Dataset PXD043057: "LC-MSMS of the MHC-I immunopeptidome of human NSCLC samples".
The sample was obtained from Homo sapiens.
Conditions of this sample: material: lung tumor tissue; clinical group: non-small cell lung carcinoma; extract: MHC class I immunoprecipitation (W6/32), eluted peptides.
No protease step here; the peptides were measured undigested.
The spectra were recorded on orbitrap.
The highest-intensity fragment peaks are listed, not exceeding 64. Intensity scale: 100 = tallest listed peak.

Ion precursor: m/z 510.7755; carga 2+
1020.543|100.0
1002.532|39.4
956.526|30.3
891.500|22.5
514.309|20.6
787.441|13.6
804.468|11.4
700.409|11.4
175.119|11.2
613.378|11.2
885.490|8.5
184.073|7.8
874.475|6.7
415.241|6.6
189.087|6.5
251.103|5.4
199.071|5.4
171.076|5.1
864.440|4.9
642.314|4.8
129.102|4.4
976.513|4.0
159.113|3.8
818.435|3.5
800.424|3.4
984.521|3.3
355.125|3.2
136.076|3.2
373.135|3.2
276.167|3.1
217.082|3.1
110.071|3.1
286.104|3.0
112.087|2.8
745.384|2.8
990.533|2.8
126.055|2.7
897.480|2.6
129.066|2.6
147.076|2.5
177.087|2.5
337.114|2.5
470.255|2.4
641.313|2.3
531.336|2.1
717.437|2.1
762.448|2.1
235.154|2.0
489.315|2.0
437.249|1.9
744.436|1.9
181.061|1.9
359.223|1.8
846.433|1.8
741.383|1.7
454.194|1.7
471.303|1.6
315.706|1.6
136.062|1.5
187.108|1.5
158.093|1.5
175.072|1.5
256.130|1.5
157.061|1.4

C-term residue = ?
Arginine, symbol R.

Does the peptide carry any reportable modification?
Negative.

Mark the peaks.
175.12 (y1 +R); 276.17 (y2 +T); 531.34 (y4 +VR); 315.71 (y5²⁺ +V); 717.44 (y6 +S); 359.22 (y6²⁺); 804.47 (y7 +S); 891.50 (y8 +S); 217.08 (b2 +ES); 745.38 (b7); 846.43 (b8 +T); 158.09 (y1-NH3); 415.24 (y3-NH3); 514.31 (y4-NH3); 613.38 (y5-NH3); 700.41 (y6-NH3); 787.44 (y7-NH3); 874.48 (y8-NH3); 437.25 (y8-H2O²⁺); 199.07 (b2-H2O); 286.10 (b3-H2O); 373.14 (b4-H2O); 189.09 (a2); 818.44 (a8); 1020.54 (precursor); 112.09 (imm R-NH3)

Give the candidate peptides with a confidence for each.
ESSSVVRTR (secure)

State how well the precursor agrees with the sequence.
With a calculated m/z of 510.7753, the error comes to +0.5 ppm.